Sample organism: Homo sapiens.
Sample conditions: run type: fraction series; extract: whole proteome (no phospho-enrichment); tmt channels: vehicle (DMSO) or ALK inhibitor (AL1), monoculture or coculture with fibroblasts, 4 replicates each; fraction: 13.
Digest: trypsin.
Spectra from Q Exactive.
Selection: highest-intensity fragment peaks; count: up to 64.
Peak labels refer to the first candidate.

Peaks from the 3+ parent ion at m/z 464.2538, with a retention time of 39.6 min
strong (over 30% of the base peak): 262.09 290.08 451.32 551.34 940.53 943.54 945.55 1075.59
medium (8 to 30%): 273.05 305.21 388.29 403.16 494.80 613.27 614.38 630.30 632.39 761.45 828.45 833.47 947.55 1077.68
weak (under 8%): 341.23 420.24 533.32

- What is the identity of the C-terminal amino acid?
  Lysine (K)

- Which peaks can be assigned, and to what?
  {"y1": 451.32, "y2": 614.38, "y3": 761.45, "y5++": 494.80, "y6++": 551.34, "b2": 290.08, "b3": 403.16, "b5": 630.30, "b5-NH3": 613.27, "a2": 262.09, "internal IAR": 341.23, "intact tag": 305.21}

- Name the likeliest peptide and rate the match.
  - C[+57.0215]EIARFYK[+304.2071] [very high, 99%]

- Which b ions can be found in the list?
  b2, b3 and b5.

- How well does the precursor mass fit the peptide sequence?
  The theoretical value, m/z 464.2539, yields a relative error of -0.3 ppm.